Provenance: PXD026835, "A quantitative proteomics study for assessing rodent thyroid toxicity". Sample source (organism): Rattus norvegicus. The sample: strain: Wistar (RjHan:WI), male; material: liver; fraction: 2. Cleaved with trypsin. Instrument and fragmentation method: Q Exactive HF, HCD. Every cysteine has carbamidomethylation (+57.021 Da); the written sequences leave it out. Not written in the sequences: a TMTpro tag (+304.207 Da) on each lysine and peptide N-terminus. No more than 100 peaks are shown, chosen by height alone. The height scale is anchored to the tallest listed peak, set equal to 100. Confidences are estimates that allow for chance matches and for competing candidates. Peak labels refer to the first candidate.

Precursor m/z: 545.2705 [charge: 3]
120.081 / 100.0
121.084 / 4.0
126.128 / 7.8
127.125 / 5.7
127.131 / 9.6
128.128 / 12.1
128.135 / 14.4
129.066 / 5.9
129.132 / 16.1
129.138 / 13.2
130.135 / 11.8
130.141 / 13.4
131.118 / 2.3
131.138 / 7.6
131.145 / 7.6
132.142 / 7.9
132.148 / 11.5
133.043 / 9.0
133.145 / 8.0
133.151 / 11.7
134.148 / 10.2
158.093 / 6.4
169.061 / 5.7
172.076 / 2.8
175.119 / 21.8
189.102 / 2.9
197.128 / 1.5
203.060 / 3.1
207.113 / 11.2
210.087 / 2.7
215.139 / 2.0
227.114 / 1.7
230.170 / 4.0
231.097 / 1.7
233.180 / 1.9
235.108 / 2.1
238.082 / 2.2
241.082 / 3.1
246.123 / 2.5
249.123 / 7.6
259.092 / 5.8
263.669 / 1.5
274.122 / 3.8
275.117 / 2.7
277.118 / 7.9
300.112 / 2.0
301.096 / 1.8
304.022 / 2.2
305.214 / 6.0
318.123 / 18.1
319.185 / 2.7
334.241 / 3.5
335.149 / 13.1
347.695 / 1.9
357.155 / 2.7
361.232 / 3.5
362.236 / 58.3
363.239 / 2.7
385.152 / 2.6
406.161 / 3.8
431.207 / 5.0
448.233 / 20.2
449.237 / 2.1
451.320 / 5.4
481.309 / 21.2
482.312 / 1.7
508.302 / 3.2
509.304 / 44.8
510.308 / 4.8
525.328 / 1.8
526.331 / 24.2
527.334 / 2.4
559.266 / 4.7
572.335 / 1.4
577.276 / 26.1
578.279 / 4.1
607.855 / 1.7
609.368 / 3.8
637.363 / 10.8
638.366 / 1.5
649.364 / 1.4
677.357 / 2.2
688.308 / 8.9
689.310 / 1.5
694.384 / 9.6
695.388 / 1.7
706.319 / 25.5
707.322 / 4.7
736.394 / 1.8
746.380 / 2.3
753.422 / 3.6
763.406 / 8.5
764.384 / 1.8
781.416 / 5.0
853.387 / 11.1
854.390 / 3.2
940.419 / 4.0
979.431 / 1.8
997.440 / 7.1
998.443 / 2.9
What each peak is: 175.119 is y(1), 335.149 is y(2), 448.233 is y(3), 577.276 is y(4), 706.319 is y(5), 853.387 is y(6), 940.419 is y(7), 997.440 is y(8), 362.236 is b(1), 509.304 is b(2), 637.363 is b(3), 694.384 is b(4), 781.416 is b(5), 158.093 is y(1)-NH3, 318.123 is y(2)-NH3, 431.207 is y(3)-NH3, 559.266 is y(4)-H2O, 688.308 is y(5)-H2O, 979.431 is y(8)-H2O, 677.357 is b(4)-NH3, 763.406 is b(5)-H2O, 764.384 is b(5)-NH3, 334.241 is a(1), 481.309 is a(2), 609.368 is a(3), 753.422 is a(5), 207.113 is internal-SF-CO, 231.097 is internal-EE-CO, 235.108 is internal-SF, 241.082 is internal-EE-H2O, 249.123 is internal-FE-CO, 259.092 is internal-EE, 274.122 is internal-LC, 277.118 is internal-FE, 406.161 is internal-FEE, 120.081 is immonium F, 133.043 is immonium C(cam), 305.214 is intact tag, 126.128 is tag reporter, 127.125 is tag reporter, 127.131 is tag reporter, 128.128 is tag reporter, 128.135 is tag reporter, 129.132 is tag reporter, 129.138 is tag reporter, 130.135 is tag reporter, 130.141 is tag reporter, 131.138 is tag reporter, 131.145 is tag reporter, 132.142 is tag reporter, 132.148 is tag reporter, 133.145 is tag reporter, 133.151 is tag reporter, 134.148 is tag reporter, 121.084 is immonium F isotope, 363.239 is b(1) isotope, 449.237 is y(3) isotope, 482.312 is a(2) isotope, 510.308 is b(2) isotope, 578.279 is y(4) isotope, 638.366 is b(3) isotope, 689.310 is y(5)-H2O isotope, 695.388 is b(4) isotope, 707.322 is y(5) isotope, 854.390 is y(6) isotope, 998.443 is y(8) isotope
First choice: GFQGSFEELCR (confidence 0.99)
Error: +0.4 ppm
Cleavages seen: 10 of 10
Organism: Rattus norvegicus
Observed mass: 1632.790 Da